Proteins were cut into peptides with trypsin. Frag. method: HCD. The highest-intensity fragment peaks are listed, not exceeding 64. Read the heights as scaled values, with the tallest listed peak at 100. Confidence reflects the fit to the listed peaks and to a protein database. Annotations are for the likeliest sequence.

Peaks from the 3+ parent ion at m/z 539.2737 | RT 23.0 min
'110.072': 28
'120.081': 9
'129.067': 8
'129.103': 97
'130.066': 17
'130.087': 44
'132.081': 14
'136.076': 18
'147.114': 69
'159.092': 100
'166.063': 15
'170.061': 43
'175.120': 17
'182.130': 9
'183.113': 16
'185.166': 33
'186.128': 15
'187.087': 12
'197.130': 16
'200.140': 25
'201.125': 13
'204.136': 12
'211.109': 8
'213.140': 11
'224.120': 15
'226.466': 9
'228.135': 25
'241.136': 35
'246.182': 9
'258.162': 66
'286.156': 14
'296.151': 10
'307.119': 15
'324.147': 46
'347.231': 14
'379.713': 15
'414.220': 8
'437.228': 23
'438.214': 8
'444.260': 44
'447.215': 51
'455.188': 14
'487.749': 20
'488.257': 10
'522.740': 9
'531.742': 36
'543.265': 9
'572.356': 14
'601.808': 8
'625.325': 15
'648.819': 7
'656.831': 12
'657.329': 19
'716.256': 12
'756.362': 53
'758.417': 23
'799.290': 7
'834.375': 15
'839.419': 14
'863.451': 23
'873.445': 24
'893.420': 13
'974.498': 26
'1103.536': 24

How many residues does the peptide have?
14 residues in total.

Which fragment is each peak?
y(1)	175.120
y(4)	444.260
y(5)	572.356
y(7)	758.417
y(7)^2+	379.713
y(8)	873.445
y(8)^2+	437.228
y(9)	974.498
y(9)^2+	487.749
y(10)	1103.536
y(11)^2+	601.808
b(2)	286.156
b(3)	414.220
y(10)-H2O^2+	543.265
y(12)-H2O^2+	656.831
y(12)-NH3^2+	657.329
a(2)	258.162
immonium W	159.092

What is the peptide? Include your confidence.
{"WVQVETN[Deamidated]GEKPTAR": "99%"}

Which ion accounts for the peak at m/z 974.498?
m/z 974.498 = y(9); the last 9 residues (TNGEKPTAR), charge 1+.

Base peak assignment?
What appears at m/z 159.092 is immonium W, namely the immonium ion of tryptophan.